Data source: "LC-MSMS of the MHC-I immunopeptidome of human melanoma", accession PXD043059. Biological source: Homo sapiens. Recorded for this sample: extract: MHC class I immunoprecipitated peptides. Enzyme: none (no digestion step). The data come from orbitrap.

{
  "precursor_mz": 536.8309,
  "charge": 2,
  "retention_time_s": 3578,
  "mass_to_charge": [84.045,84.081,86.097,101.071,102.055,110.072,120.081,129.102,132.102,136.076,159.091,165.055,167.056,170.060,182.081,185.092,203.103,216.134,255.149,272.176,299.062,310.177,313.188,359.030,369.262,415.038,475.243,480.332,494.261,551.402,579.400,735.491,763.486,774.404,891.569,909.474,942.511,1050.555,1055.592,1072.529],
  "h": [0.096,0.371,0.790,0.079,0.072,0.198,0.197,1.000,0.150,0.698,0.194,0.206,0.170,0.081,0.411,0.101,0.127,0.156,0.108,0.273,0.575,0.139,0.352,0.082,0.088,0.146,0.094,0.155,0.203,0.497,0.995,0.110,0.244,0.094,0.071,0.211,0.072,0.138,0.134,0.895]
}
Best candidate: RLPLVPSKY
Estimated probability: 99%
Chemical formula: C51H85N13O12
Calculated mass: 1071.6441 Da
Error: +3.0 ppm
Cleavages seen: 4 of 8
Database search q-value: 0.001
Observed mass: 1071.647 Da
Stretches of unproven order: R1-L4, P6-S7
Annotation: immonium K-NH3 84.081 | immonium L/I 86.097 | immonium Y 136.076 | y1+ 182.081 | y2+ 310.177 | int PSK 313.188 | b4+ 480.332 | y4+ 494.261 | a5+ 551.402 | b5+ 579.400 | a7+ 735.491 | b7+ 763.486 | b8+ 891.569